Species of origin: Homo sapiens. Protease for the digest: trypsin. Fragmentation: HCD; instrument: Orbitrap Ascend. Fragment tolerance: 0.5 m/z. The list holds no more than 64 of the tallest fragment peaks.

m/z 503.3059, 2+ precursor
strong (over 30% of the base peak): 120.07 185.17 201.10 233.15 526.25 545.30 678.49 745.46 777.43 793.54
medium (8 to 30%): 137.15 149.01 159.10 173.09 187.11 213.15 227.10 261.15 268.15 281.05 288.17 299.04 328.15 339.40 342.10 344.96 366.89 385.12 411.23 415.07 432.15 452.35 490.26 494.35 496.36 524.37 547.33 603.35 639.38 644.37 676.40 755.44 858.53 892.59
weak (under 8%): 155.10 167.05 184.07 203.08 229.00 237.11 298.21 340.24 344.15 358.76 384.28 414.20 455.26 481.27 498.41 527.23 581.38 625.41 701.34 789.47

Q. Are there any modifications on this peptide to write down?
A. Yes, a heavy SILAC label on K9.

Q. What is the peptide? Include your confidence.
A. IVDPEIALK[Label:13C(6)15N(2)] (almost certain, 99%)

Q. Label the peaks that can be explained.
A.
mz,ion
137.15,y1-18
155.10,y1
185.17,a2
213.15,b2
268.15,y2
328.15,b3
339.40,y3
452.35,y4
494.35,p-18^2
581.38,y5
639.38,a6
678.49,y6
793.54,y7
892.59,y8

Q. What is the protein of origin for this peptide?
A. Cleavage stimulation factor subunit 2 (CSTF2, P33240), residues 181 to 189.

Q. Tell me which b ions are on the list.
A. b2 and b3.

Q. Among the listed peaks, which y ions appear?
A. y1, y2, y3, y4, y5, y6, y7 and y8.

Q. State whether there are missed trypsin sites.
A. Missed sites: 0.